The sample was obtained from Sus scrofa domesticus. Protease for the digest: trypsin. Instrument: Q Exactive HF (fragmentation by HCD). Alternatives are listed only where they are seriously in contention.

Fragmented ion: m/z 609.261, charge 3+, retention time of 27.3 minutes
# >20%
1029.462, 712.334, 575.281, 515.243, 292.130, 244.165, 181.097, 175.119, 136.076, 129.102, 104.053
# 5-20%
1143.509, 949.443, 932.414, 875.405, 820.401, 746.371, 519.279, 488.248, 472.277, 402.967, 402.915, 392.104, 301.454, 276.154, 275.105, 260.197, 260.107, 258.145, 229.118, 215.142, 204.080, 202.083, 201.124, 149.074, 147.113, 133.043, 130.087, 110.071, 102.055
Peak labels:
  102.055 E immonium
  104.053 M immonium
  129.102 y1-H2O
  130.087 y1-NH3
  147.113 y1
  258.145 y2-H2O
  260.107 b2
  276.154 y2
  519.279 y4
  820.401 y7
  932.414 y8-NH3
  949.443 y8
Interpretation: MQNSTAEDETAEKDEK (prob. 90%)
Formula: C71H116N20O34S
Calculated mass: 1824.7684 Da
Share of listed intensity explained: 27%
Cleavages seen: 6 of 15